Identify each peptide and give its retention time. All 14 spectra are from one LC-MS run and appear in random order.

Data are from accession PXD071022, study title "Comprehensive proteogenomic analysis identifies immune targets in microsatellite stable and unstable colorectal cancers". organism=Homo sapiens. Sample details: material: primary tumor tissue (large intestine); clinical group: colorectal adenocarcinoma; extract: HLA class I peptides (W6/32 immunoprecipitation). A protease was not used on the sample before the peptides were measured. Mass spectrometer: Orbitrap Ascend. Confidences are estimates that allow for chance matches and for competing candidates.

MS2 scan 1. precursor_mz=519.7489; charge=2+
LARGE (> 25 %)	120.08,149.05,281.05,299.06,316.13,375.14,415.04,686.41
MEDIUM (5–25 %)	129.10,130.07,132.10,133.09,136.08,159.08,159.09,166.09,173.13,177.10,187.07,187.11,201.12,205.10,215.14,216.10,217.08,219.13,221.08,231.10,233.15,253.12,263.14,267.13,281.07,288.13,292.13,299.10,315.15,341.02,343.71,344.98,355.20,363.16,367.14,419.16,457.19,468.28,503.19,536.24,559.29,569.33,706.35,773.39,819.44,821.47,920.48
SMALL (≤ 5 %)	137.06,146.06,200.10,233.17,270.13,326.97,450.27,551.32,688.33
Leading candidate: DASYVVAQW [high]
Peak annotations:
136.08	imm Y
159.08	a2
159.09	imm W
187.07	b2
205.10	y1
315.15	y2-H2O
316.13	y2-NH3
419.16	b4-H2O
536.24	b5
688.33	b7-H2O
706.35	b7
RT (min): 91.9

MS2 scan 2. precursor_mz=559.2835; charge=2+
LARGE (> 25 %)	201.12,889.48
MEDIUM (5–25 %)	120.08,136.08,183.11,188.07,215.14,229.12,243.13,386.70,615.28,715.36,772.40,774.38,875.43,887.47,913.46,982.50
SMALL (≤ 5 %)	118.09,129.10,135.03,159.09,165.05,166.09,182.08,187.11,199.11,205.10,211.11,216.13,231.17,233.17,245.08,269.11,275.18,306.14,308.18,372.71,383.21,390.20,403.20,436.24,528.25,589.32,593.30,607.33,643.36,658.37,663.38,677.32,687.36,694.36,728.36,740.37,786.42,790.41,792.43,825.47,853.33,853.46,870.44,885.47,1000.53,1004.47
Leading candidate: IEFISKMSY [high]
Peak annotations:
120.08	imm F
136.08	imm Y
182.08	y1
215.14	a2
243.13	b2
269.11	y2
390.20	b3
528.25	y4
615.28	y5
728.36	y6
875.43	y7
1004.47	y8
RT (min): 83.0

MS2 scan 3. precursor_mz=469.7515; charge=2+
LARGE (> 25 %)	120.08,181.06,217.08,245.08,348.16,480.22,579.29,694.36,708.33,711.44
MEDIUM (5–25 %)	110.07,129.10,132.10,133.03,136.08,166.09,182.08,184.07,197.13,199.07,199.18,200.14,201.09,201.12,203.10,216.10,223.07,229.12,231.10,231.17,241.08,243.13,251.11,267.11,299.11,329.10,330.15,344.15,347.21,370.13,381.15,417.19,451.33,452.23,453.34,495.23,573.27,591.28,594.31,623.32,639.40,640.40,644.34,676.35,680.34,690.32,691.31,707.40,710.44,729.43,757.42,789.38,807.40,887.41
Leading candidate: HENVVEVL [high]
Peak annotations:
110.07	imm H
132.10	y1
231.17	y2
267.11	b2
381.15	b3
452.23	a4
480.22	b4
579.29	b5
680.34	a6
690.32	b6-H2O
691.31	b6-NH3
708.33	b6
789.38	b7-H2O
807.40	b7
Probable second peptide in the scan: DEAKFPTM (2+, m/z 469.72): b2 245.08, y2 251.11, y3 348.16, y4 495.23, b5 591.28, y5 623.32, y6 694.36
RT (min): 62.3

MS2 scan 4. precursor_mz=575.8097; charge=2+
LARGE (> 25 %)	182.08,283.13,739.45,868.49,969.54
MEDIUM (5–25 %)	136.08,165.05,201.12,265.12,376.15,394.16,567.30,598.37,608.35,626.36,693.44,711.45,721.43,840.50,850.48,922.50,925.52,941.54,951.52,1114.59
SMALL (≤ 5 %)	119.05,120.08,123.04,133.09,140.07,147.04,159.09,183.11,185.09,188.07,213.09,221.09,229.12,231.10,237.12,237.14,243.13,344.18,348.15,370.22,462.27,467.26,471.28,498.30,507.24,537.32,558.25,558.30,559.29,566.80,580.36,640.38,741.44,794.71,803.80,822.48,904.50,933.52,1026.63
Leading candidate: EVLRGAIETY [high]
Peak annotations:
136.08	imm Y
182.08	y1
201.12	a2
213.09	int ET-H2O
229.12	b2
231.10	int ET
243.13	int IE
265.12	y2-H2O
283.13	y2
344.18	int IET
370.22	b7++
394.16	y3-H2O
498.30	b4
507.24	y4-H2O
537.32	b5-H2O
566.80	parent-H2O++
598.37	a6
608.35	b6-H2O
626.36	b6
711.45	a7
721.43	b7-H2O
739.45	b7
840.50	a8
850.48	b8-H2O
868.49	b8
904.50	y8-H2O
922.50	y8
941.54	a9
951.52	b9-H2O
969.54	b9
RT (min): 61.2

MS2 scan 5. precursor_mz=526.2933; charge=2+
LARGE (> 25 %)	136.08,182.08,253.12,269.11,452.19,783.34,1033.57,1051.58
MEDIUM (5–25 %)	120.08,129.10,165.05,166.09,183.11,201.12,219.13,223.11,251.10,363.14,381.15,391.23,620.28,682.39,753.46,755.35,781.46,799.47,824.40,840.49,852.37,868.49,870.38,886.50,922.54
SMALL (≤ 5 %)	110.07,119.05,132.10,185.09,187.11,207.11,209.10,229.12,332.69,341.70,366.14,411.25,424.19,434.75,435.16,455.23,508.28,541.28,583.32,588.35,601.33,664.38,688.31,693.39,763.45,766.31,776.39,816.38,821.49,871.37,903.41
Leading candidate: ETKNKVVSF [high]
Peak annotations:
120.08	imm F
166.09	y1
253.12	y2
341.70	b6-H2O++
391.23	b7-H2O++
411.25	y7++
434.75	b8-H2O++
455.23	b4-H2O
583.32	b5-H2O
601.33	b5
682.39	b6-H2O
693.39	y6
781.46	b7-H2O
799.47	b7
821.49	y7
868.49	b8-H2O
886.50	b8
922.54	y8
1051.58	parent
Probable second peptide in the scan: NEHAPAYSY (2+, m/z 526.23): y1 182.08, y2 269.11, b3 381.15, b4 452.19, b6 620.28, b7 783.34, b8 870.38
RT (min): 38.9

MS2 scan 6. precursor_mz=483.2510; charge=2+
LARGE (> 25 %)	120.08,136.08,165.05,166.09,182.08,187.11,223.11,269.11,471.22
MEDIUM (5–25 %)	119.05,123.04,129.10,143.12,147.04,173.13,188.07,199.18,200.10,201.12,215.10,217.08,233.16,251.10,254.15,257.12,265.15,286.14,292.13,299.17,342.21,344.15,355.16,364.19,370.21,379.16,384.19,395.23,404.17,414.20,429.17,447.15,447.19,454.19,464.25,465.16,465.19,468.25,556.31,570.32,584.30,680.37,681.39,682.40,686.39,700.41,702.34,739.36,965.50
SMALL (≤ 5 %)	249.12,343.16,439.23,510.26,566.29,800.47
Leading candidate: DVAQGILSY [high]
Peak annotations:
136.08	imm Y
173.13	int LS-CO
182.08	y1
187.11	a2
200.10	int AQ
201.12	int LS
215.10	b2
251.10	y2-H2O
257.12	int AQG
269.11	y2
286.14	b3
299.17	int VAQ
364.19	y3-H2O
370.21	int AQGI
414.20	b4
454.19	b5-NH3
471.22	b5
556.31	a6
566.29	b6-H2O
584.30	b6
680.37	y6
RT (min): 87.8

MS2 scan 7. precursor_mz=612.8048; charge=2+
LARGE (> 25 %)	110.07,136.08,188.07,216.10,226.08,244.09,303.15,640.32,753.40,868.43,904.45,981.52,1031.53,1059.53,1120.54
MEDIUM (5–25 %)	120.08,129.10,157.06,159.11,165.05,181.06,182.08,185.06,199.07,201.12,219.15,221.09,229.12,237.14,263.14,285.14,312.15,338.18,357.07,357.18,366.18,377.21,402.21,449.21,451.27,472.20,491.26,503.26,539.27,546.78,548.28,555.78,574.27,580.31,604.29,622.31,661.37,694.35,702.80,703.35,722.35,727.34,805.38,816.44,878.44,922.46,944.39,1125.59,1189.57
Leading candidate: NEIDLHTVHF [high]
Peak annotations:
110.07	imm H
120.08	imm F
201.12	int TV
216.10	a2
226.08	b2-H2O
229.12	int ID
237.14	int VH
244.09	b2
285.14	y2-H2O
303.15	y2
338.18	int HTV
357.18	b3
366.18	int DLH
377.21	y6++
402.21	y3
451.27	int LHTV
472.20	b4
491.26	y8++
503.26	y4
546.78	y9-H2O++
555.78	y9++
604.29	parent-NH3++
622.31	y5-H2O
640.32	y5
694.35	a6
722.35	b6
753.40	y6
805.38	b7-H2O
868.43	y7
904.45	b8-H2O
922.46	b8
981.52	y8
1031.53	a9
1059.53	b9
RT (min): 77.3

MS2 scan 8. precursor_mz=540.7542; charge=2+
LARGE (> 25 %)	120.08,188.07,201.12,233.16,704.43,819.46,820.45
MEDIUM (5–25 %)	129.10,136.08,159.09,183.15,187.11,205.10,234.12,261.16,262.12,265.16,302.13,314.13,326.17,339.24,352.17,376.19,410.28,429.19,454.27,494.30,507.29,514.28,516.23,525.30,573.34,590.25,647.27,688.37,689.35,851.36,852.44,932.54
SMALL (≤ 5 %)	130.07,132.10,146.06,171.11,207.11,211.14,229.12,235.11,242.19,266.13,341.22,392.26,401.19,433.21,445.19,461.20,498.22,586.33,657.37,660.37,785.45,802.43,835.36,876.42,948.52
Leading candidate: DVTEAVNFW [fairly high]
Peak annotations:
120.08	imm F
159.09	imm W
187.11	a2
205.10	y1
302.13	int TEA
352.17	y2
445.19	b4
498.22	b5-H2O
516.23	b5
876.42	b8
Probable second peptide in the scan: FLDPIKAYL (2+, m/z 540.31): y1 132.10, b2 261.16, b3 376.19, y4 494.30, y6 704.43, y7 819.46, y8 932.54, b8 948.52
RT (min): 109.6

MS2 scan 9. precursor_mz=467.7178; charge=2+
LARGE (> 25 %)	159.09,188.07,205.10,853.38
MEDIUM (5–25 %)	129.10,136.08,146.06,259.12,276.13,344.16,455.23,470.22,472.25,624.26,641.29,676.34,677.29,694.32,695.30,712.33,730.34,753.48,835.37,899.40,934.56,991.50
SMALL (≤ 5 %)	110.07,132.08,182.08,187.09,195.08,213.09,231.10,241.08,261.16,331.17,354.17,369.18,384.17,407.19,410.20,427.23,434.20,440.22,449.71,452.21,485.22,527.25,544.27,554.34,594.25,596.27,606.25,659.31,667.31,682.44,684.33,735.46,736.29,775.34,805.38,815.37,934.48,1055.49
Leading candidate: EEKTGNAW [high]
Peak annotations:
159.09	imm W
187.09	y1-H2O
205.10	y1
231.10	a2
241.08	b2-H2O
276.13	y2
344.16	int TGNA
369.18	b3-H2O
470.22	b4-H2O
527.25	b5-H2O
641.29	b6-H2O
676.34	y6
712.33	b7-H2O
730.34	b7
805.38	y7
RT (min): 30.3

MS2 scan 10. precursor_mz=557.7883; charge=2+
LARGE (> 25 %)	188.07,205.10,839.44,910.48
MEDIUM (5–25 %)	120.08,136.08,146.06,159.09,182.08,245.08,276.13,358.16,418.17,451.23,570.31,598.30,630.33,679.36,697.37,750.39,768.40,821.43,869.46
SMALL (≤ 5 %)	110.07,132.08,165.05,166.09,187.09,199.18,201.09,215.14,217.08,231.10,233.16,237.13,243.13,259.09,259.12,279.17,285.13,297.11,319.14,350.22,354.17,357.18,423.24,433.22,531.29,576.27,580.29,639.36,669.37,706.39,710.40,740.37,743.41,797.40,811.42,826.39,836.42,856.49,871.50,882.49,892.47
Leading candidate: EALHFVAAAW [high]
Peak annotations:
110.07	imm H
120.08	imm F
159.09	imm W
187.09	y1-H2O
201.09	b2
205.10	y1
276.13	y2
285.13	int HF
423.24	a4
433.22	b4-H2O
451.23	b4
570.31	a5
580.29	b5-H2O
598.30	b5
669.37	a6
679.36	b6-H2O
697.37	b6
750.39	b7-H2O
768.40	b7
821.43	b8-H2O
839.44	b8
882.49	a9
892.47	b9-H2O
910.48	b9
RT (min): 97.8

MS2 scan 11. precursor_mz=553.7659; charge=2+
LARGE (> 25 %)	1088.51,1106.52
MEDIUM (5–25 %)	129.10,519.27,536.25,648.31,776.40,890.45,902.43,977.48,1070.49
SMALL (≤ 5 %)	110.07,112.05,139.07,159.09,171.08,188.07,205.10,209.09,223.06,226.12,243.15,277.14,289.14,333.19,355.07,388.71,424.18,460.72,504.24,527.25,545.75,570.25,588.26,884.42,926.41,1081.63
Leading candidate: ESNKEGTRW [high]
Peak annotations:
159.09	imm W
205.10	y1
388.71	y6++
519.27	y4
570.25	b5-H2O
588.26	b5
648.31	y5
776.40	y6
884.42	b8-H2O
890.45	y7
902.43	b8
977.48	y8
1106.52	parent
RT (min): 23.7

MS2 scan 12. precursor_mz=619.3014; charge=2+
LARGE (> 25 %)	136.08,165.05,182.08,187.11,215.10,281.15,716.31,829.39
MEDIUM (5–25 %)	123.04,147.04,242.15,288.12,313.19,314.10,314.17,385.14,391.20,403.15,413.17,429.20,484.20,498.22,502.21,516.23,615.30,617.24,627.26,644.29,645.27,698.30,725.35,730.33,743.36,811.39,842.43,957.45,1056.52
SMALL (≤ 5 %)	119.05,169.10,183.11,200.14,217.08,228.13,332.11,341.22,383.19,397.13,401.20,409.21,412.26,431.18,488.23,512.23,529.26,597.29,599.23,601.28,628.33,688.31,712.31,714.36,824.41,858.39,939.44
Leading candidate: DVVDSEALQVY [high]
Peak annotations:
136.08	imm Y
182.08	y1
187.11	a2
200.14	int QV-CO
215.10	b2
217.08	int SE
228.13	int QV
242.15	int LQ
281.15	y2
288.12	int SEA
313.19	int ALQ
314.10	int DSE-H2O
314.17	b3
332.11	int DSE
341.22	int LQV
391.20	y3-H2O
401.20	a4
403.15	int DSEA
409.21	y3
412.26	int ALQV
429.20	b4
431.18	int VDSE
488.23	a5
498.22	b5-H2O
516.23	b5
627.26	b6-H2O
645.27	b6
688.31	a7
698.30	b7-H2O
716.31	b7
811.39	b8-H2O
829.39	b8
939.44	b9-H2O
957.45	b9
1056.52	b10
RT (min): 86.0

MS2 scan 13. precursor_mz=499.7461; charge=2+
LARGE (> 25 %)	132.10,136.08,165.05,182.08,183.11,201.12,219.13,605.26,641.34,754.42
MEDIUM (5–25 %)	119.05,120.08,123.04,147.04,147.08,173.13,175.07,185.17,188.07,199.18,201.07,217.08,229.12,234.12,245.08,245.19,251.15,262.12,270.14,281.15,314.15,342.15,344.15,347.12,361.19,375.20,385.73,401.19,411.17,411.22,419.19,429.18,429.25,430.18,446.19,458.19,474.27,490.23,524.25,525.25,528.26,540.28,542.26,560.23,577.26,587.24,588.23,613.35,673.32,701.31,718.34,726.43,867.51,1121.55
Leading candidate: DEVNFLVY [high]
Peak annotations:
120.08	imm F
136.08	imm Y
182.08	y1
201.12	int EV-CO
217.08	a2
229.12	int EV
234.12	int NF-CO
245.08	b2
262.12	int NF
281.15	y2
344.15	b3
361.19	int VNF
375.20	int NFL
458.19	b4
474.27	int VNFL
490.23	int EVNF
577.26	a5
587.24	b5-H2O
588.23	b5-NH3
605.26	b5
701.31	b6-NH3
718.34	b6
RT (min): 107.8

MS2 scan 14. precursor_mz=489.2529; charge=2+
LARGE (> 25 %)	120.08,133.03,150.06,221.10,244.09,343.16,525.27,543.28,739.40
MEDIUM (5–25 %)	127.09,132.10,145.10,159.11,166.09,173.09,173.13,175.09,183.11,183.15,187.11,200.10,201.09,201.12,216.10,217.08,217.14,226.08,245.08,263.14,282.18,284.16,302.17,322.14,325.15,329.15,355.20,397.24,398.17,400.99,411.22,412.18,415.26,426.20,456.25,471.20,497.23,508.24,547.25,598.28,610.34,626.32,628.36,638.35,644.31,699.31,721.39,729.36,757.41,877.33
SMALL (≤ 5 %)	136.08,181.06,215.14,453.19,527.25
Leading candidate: NEVLSITAM [high]
Peak annotations:
145.10	int TA-CO
150.06	y1
173.09	int TA
173.13	int LS-CO
183.11	int LS-H2O
201.12	int LS
215.14	int IT
216.10	a2
221.10	y2
226.08	b2-H2O
244.09	b2
284.16	int SIT-H2O
302.17	int SIT
322.14	y3
325.15	b3-H2O
343.16	b3
415.26	int LSIT
456.25	b4
525.27	b5-H2O
543.28	b5
638.35	b6-H2O
739.40	b7-H2O
757.41	b7
RT (min): 90.3